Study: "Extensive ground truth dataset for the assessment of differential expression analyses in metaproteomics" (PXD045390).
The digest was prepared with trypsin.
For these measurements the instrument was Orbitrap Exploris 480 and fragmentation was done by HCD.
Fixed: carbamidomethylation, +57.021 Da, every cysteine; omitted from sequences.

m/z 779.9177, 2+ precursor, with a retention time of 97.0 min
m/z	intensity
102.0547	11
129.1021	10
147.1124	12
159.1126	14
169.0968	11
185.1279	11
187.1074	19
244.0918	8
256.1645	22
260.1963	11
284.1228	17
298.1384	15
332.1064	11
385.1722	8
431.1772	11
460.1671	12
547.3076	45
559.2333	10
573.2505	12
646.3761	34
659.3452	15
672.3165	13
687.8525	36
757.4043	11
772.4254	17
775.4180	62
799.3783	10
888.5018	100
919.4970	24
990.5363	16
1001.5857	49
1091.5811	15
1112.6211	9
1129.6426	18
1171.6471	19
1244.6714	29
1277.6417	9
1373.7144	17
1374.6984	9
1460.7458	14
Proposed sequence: LAPGETAFINDIAAR, probability 99%
Formula: C69H111N19O22
Theoretical neutral mass: 1557.8151 Da
Intensity explained: 20%
Cleavages seen: 7 of 14
Residues the ladder does not order: L1-A2, G4-E5, N10-R15
Peaks accounted for:
102.0547	11	imm(E)
129.1021	10	none
147.1124	12	none
159.1126	14	none
169.0968	11	none
185.1279	11	b2
187.1074	19	none
244.0918	8	none
256.1645	22	none
260.1963	11	none
284.1228	17	none
298.1384	15	none
332.1064	11	none
385.1722	8	none
431.1772	11	none
460.1671	12	none
547.3076	45	none
559.2333	10	none
573.2505	12	none
646.3761	34	none
659.3452	15	y6
672.3165	13	none
687.8525	36	y13^2
757.4043	11	none
772.4254	17	y7
775.4180	62	none
799.3783	10	none
888.5018	100	none
919.4970	24	y8
990.5363	16	y9
1001.5857	49	none
1091.5811	15	y10
1112.6211	9	none
1129.6426	18	none
1171.6471	19	none
1244.6714	29	none
1277.6417	9	y12
1373.7144	17	none
1374.6984	9	y13
1460.7458	14	none
Apparently also in the isolation window: VSEDQLLEVGTEIK [z=2] - 147.11: y1, 187.11: b2, 260.20: y2, 431.18: b4, 547.31: y5, 559.23: b5, 646.38: y6, 672.32: b6, 775.42: y7, 888.50: y8, 1001.59: y9, 1129.64: y10, 1244.67: y11, 1373.71: y12, 1460.75: y13